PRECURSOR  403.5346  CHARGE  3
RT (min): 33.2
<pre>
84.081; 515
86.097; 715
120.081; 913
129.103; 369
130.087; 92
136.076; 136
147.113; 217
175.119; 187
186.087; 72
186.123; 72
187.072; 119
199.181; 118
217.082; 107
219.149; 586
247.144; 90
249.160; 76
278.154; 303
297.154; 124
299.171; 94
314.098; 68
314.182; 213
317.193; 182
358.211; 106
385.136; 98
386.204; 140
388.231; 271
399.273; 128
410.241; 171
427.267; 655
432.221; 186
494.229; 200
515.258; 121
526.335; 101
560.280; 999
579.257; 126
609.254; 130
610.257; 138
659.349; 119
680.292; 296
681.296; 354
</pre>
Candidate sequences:
#1 IKSEGDFDAAR	0.90
Chemical formula: C51H81N15O19 | Calculated monoisotopic mass: 1207.5833 Da | Bond coverage: 3 of 10 | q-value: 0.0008 | Protein: Peptidase family M49 (PBR_0117, D8DXT4) | Organism: Segatella baroniae | Observed mass: 1207.582 Da | Order not shown by the fragments: I1-F7
Annotated peaks: y1 (175.119), y3 (317.193), y4 (432.221), immonium K-NH3 (84.081), immonium L/I (86.097), immonium F (120.081)
Further peaks fit a co-eluting peptide: KGQLVADSEMK [z=3] - y1 (147.113), b2 (186.123), y2 (278.154), b3 (314.182), b4 (427.267), y4 (494.229), b5 (526.335), y5 (609.254), y6 (680.292)

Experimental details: The sample was sourced from Segatella baroniae B14. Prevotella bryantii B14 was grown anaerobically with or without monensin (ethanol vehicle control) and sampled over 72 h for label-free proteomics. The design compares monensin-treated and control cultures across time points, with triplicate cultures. Enzymatic digestion was performed using trypsin. Spectra from Q Exactive HF, fragmentation method HCD.